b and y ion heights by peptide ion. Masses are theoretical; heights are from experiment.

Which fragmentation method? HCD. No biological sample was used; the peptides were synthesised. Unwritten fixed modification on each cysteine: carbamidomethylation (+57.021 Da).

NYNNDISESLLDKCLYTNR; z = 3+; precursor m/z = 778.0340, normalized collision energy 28
175.119 9 y1
278.114 27 b2
390.210 10 y3
392.156 4 b3
477.745 3 y7^2
535.258 3 y8^2
553.273 8 y4
591.800 3 y9^2
648.342 3 y10^2
666.357 4 y5
691.858 10 y11^2
756.380 13 y12^2
799.896 62 y13^2
826.388 12 y6
856.438 28 y14^2
913.951 16 y15^2
954.483 10 y7
970.973 45 y16^2
1027.994 100 y17^2
1069.510 10 y8
1182.594 7 y9

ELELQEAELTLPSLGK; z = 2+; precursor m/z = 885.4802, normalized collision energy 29
147.113 3 y1
204.134 12 y2
243.134 22 b2
317.218 6 y3
372.177 28 b3
404.250 3 y4
485.261 6 b4
501.303 100 y5
613.319 5 b5
614.387 17 y6
643.354 2 y12^2
715.435 22 y7
742.362 5 b6
813.399 6 b7
828.519 18 y8
942.441 6 b8
957.562 21 y9
1028.599 33 y10
1055.526 3 b9
1156.573 1 b10
1157.641 38 y11
1269.657 1 b11
1285.700 21 y12
1398.784 10 y13
1527.826 4 y14

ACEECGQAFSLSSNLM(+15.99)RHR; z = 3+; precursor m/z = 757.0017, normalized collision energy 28
175.119 10 y1
232.075 48 b2
361.118 21 b3
490.160 9 b4
508.756 5 y8^2
565.298 3 y9^2
608.814 8 y10^2
650.191 3 b5
682.349 18 y11^2
717.867 30 y12^2
781.896 19 y13^2
810.407 55 y14^2
890.422 67 y15^2
954.944 50 y16^2
1019.465 100 y17^2

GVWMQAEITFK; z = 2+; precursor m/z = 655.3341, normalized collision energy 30
147.113 22 y1
157.097 13 b2
294.181 20 y2
343.176 59 b3
395.229 38 y3
474.217 3 b4
508.313 22 y4
577.289 12 y9^2
626.823 3 y10^2
637.356 22 y5
708.393 70 y6
836.451 100 y7
967.492 96 y8
1153.571 31 y9

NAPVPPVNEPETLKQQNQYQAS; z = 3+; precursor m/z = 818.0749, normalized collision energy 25
106.050 10 y1
177.087 25 y2
186.087 36 b2
283.140 47 b3
305.146 14 y3
382.208 44 b4
468.209 7 y4
918.468 12 b9
993.008 17 b18^2
1036.008 100 y18^2
1094.522 9 y9
1134.069 10 y20^2

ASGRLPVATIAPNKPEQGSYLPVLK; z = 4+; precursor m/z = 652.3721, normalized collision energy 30
147.113 18 y1
159.076 5 b2
260.197 16 y2
291.672 5 b6^2
341.206 6 b7^2
427.248 31 b9^2
456.318 36 y4
483.790 6 b10^2
523.959 17 y14^3
569.402 5 y5
679.888 9 y12^2
681.404 23 b7
717.723 8 b21^3
736.909 6 y13^2
752.441 26 b8
785.435 100 y14^2
820.954 44 y15^2
853.489 38 b9
876.519 9 y8
877.496 14 y16^2
966.573 9 b10
1230.673 22 y11
1230.684 22 b24^2

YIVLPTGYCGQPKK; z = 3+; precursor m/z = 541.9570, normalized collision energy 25
147.113 1 y1
275.208 1 y2
277.155 22 b2
359.189 1 y6^2
372.261 3 y3
376.223 9 b3
440.721 1 y7^2
469.232 1 y8^2
489.307 1 b4
500.319 1 y4
519.755 2 y9^2
557.341 2 y5
568.282 100 y10^2
586.360 1 b5
624.824 25 y11^2
674.358 46 y12^2
717.371 2 y6
730.900 5 y13^2
744.429 1 b7
880.435 1 y7
907.492 1 b8
937.456 3 y8
1038.504 2 y9
1135.556 8 y10
1248.641 1 y11

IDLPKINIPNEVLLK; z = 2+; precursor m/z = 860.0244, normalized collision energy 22
147.113 3 y1
260.197 11 y2
373.281 3 y3
624.353 3 b11^2
673.888 5 b12^2
680.434 15 b6
689.427 100 y12^2
730.430 3 b13^2
745.969 80 y13^2
786.972 11 b14^2
794.477 6 b7
812.488 26 y7
907.561 21 b8
1039.615 28 y9
1152.699 14 y10
1459.852 4 b13
1572.936 4 b14

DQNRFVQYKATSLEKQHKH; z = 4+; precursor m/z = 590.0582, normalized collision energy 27
156.077 9 y1
244.093 1 b2
275.148 1 y4^2
284.172 1 y2
331.156 1 b5^2
339.196 1 y5^2
380.690 1 b6^2
403.717 1 y6^2
421.231 1 y3
444.720 1 b7^2
490.600 1 y12^3
514.237 1 b4
526.251 1 b8^2
549.289 1 y4
590.299 100 b9^2
625.817 1 b10^2
646.334 1 b16^3
653.865 1 y11^2
661.305 1 b5
676.341 1 b11^2
677.384 1 y5
692.020 1 b17^3
705.380 1 y17^3
719.857 1 b12^2
734.719 10 b18^3
735.397 8 y12^2
760.374 1 b6
799.426 1 y13^2
840.921 1 b14^2
888.432 1 b7
904.968 1 b15^2
1051.496 1 b8

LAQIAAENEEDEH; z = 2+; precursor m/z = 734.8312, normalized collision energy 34
156.077 41 y1
185.128 38 b2
285.119 18 y2
313.187 100 b3
400.146 27 y3
426.271 7 b4
486.681 1 y8^2
497.308 4 b5
522.199 1 y9^2
529.189 17 y4
568.345 1 b6
658.231 9 y5
772.274 20 y6
901.317 17 y7
972.354 32 y8
1043.391 51 y9
1156.475 16 y10
1284.534 1 y11
1355.571 1 y12

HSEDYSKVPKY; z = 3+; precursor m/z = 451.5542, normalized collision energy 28
182.081 100 y1
225.098 20 b2
310.176 17 y2
317.700 9 y5^2
354.141 10 b3
360.135 2 b6^2
361.216 13 y6^2
407.229 73 y3
424.183 5 b7^2
442.747 44 y7^2
469.168 99 b4
473.717 29 b8^2
500.261 4 y8^2
506.297 33 y4
522.243 23 b9^2
564.782 2 y9^2
586.291 46 b10^2
608.298 26 y10^2
632.231 39 b5
634.392 16 y5
719.263 31 b6
721.424 14 y6
847.358 24 b7
884.488 2 y7
946.427 31 b8
999.515 2 y8

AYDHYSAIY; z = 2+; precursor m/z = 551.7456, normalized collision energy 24
182.081 91 y1
235.108 1 b2
295.165 9 y2
366.202 1 y3
404.667 2 b7^2
461.209 2 b8^2
487.194 2 b4
650.257 6 b5
737.289 6 b6
808.326 68 b7
868.384 2 y7
921.410 100 b8
1031.447 1 y8

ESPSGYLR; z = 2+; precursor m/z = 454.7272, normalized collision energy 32
175.119 17 y1
217.082 4 b2
288.203 11 y2
346.690 98 y6^2
390.206 2 y7^2
451.266 9 y3
508.288 48 y4
595.320 100 y5
692.373 57 y6
779.405 3 y7

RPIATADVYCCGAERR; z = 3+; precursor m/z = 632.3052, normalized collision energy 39
166.114 35 y2^2
175.119 56 y1
331.220 7 y2
374.680 7 y6^2
536.227 8 y8^2
539.330 8 b5
585.761 53 y9^2
588.321 12 y5
643.274 10 y10^2
725.394 100 b7
748.352 8 y6
764.835 14 y13^2
821.377 10 y14^2
824.462 29 b8
869.904 28 y15^2
908.383 5 y7
987.526 10 b9
1170.514 5 y9